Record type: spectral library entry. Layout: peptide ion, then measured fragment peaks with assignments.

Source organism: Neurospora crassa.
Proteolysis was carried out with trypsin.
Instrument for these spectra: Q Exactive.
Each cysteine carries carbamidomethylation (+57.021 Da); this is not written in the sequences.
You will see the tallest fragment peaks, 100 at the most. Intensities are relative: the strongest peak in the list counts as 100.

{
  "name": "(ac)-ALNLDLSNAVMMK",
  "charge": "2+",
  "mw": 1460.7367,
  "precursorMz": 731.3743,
  "mz_values": [101.072, 104.054, 110.072, 120.081, 129.103, 130.087, 136.076, 141.103, 147.113, 157.134, 158.093, 159.092, 169.097, 173.129, 175.091, 175.119, 183.113, 183.149, 184.074, 185.130, 186.088, 187.090, 191.118, 199.181, 200.104, 200.140, 201.124, 202.083, 203.085, 211.108, 211.144, 227.140, 227.173, 228.135, 229.117, 231.117, 233.165, 235.093, 242.150, 246.182, 254.151, 260.143, 272.159, 273.120, 278.154, 282.180, 285.157, 288.204, 296.161, 296.197, 299.172, 306.146, 313.189, 316.168, 326.134, 327.168, 341.183, 341.221, 343.162, 344.147, 355.161, 367.234, 372.189, 376.189, 386.206, 409.195, 439.220, 453.244, 454.266, 456.246, 483.220, 484.207, 485.275, 487.300, 501.232, 503.232, 508.264, 531.318, 552.269, 555.277, 569.290, 579.297, 582.287, 583.274, 600.302, 602.319, 630.388, 693.342, 701.405, 711.332, 780.376, 814.487, 893.460, 937.465, 942.558, 954.487, 982.024, 1008.485, 1010.482, 1121.565],
  "intensity_values": [5.5, 8.6, 4.5, 28.4, 24.1, 16.1, 6.0, 5.3, 35.9, 3.8, 3.1, 4.1, 5.1, 3.3, 9.9, 10.3, 20.1, 2.9, 4.5, 5.1, 3.6, 4.2, 3.5, 11.6, 5.8, 25.1, 10.4, 6.2, 15.0, 7.9, 3.2, 48.2, 5.6, 100.0, 6.1, 3.7, 7.4, 5.0, 4.0, 3.1, 14.8, 3.8, 4.2, 17.2, 26.5, 4.1, 8.0, 7.6, 7.7, 18.1, 3.2, 3.2, 9.2, 3.8, 4.2, 2.9, 34.6, 3.9, 13.0, 2.9, 3.9, 11.8, 12.7, 3.3, 7.1, 38.7, 22.6, 3.4, 13.5, 11.1, 3.6, 3.1, 3.0, 5.4, 18.0, 5.6, 14.0, 4.1, 4.0, 3.6, 4.8, 8.6, 3.5, 3.3, 6.0, 2.9, 3.7, 8.1, 6.7, 3.0, 19.1, 5.5, 13.1, 3.1, 7.0, 4.3, 4.6, 15.7, 2.9, 4.0],
  "ion": ["", "immonium M", "", "", "y1-H2O", "y1-NH3", "", "", "y1", "", "", "", "", "", "", "", "", "", "", "", "", "", "", "", "", "", "", "", "", "", "", "b2", "", "", "", "", "", "", "", "", "", "y2-H2O", "", "int. SNA", "y2", "", "int. NAV", "", "", "", "", "", "a3", "", "", "", "b3", "int. LNL", "int. NLD", "", "", "", "int. SNAV", "", "int. LSNA", "y3", "", "", "b4", "int. LNLD", "", "", "", "", "", "", "y4", "", "b5-NH3", "", "b5", "y5", "", "", "", "", "", "y6", "", "", "y7", "", "y8", "b9-NH3", "", "b9", "", "y9", "", "y10"]
}
ID confidence: 99%

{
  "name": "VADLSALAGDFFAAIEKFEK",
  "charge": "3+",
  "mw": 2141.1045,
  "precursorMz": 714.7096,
  "mz_values": [104.054, 110.072, 120.081, 129.066, 129.103, 130.087, 131.082, 136.076, 143.118, 147.113, 157.134, 159.077, 171.113, 175.120, 183.114, 184.074, 185.129, 185.165, 187.072, 201.124, 214.156, 219.113, 227.140, 229.119, 240.135, 242.150, 243.134, 244.094, 254.150, 256.166, 258.145, 267.150, 272.161, 276.155, 286.140, 290.151, 295.146, 298.141, 300.156, 315.130, 316.151, 320.125, 325.188, 327.131, 343.198, 346.141, 351.167, 357.178, 363.168, 366.181, 369.178, 371.230, 385.209, 387.189, 391.161, 405.215, 423.225, 426.198, 434.201, 437.219, 440.214, 458.225, 468.254, 497.238, 500.278, 510.236, 515.242, 533.304, 538.231, 551.320, 557.289, 571.309, 581.270, 589.333, 609.271, 642.352, 660.377, 662.362, 680.372, 694.354, 701.352, 718.373, 736.880, 789.410, 793.443, 793.911, 807.432, 864.484, 872.441, 935.521, 937.503, 949.498, 1082.590, 1084.572, 1229.648, 1344.657, 1401.705, 1403.688, 1472.748, 1474.713],
  "intensity_values": [6.8, 4.0, 69.8, 4.5, 25.2, 11.2, 6.0, 11.7, 60.7, 14.3, 28.9, 17.8, 58.7, 7.0, 11.1, 11.1, 23.6, 4.4, 5.4, 40.0, 5.4, 5.8, 8.5, 21.1, 21.1, 4.2, 4.2, 16.8, 23.1, 8.0, 13.1, 6.0, 35.1, 7.5, 100.0, 4.6, 7.3, 19.9, 9.8, 4.4, 10.1, 7.8, 6.7, 7.7, 10.2, 4.3, 5.8, 8.7, 9.2, 6.5, 34.5, 14.3, 5.6, 13.5, 6.3, 9.0, 22.3, 4.6, 5.2, 4.9, 9.7, 9.6, 4.1, 5.0, 4.3, 5.0, 4.0, 5.1, 5.0, 25.1, 4.8, 4.0, 6.4, 4.9, 10.4, 5.1, 6.8, 7.6, 24.8, 6.7, 4.7, 5.3, 7.8, 6.0, 25.5, 5.1, 4.6, 31.1, 5.2, 37.3, 5.4, 4.0, 26.0, 4.3, 9.7, 5.9, 15.8, 4.0, 12.2, 4.1],
  "ion": ["", "", "immonium F", "int. AG", "y1-H2O", "y1-NH3", "int. SA-CO", "", "a2", "y1", "int. AL-CO", "int. SA", "b2", "", "int. LS-H2O", "", "int. AL", "", "int. AD", "int. LS", "", "int. FA", "", "int. DL", "", "int. LAG", "int. IE", "int. AGD", "int. LSA-H2O", "int. ALA", "a3", "int. FF-CO", "int. LSA", "y2", "b3", "int. FAA", "int. FF", "int. DLS-H2O", "int. ADL", "", "int. DLS", "int. GDF", "", "", "int. SALA", "", "", "int. LAGD", "", "int. FFA", "", "int. IEK", "int. AAIE", "int. ADLS", "int. AGDF", "y3-H2O", "y3", "", "", "int. FFAA", "", "", "b5-H2O", "", "", "", "", "y4-H2O", "", "y4", "b6", "", "", "", "", "", "", "y5-H2O", "y5", "", "y12++", "", "y13++", "", "y6", "", "", "y7", "y16++", "y8", "", "", "y9", "", "y10", "", "y12", "", "y13", ""]
}
ID confidence: 99%